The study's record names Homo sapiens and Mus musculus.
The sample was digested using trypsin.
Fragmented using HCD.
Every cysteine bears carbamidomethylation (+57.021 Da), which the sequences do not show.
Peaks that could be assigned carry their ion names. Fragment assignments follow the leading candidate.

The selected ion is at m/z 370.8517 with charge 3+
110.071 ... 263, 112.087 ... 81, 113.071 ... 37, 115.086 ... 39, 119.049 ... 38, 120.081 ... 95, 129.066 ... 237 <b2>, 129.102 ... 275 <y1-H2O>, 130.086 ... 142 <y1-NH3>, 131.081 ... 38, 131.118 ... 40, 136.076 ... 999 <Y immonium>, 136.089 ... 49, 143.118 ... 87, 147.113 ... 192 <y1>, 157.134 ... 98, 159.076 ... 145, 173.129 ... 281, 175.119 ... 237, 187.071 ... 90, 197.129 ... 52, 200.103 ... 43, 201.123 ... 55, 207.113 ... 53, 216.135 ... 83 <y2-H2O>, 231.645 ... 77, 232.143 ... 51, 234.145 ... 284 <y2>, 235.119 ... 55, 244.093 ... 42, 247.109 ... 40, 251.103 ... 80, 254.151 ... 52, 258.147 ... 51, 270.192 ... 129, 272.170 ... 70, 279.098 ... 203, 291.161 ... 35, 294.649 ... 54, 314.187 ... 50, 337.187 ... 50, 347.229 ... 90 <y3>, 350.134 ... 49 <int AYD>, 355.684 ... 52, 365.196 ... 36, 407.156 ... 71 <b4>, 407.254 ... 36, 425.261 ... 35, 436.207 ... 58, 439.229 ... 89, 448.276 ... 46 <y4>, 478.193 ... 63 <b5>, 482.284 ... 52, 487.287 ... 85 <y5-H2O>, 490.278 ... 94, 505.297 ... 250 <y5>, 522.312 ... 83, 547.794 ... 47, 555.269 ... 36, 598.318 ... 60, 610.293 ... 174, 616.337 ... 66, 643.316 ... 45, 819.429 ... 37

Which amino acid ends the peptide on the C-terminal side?
Lysine, written K.

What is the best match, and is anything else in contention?
GAYDAQGTLSK
Estimated probability: 0.99
Alternatives: n/a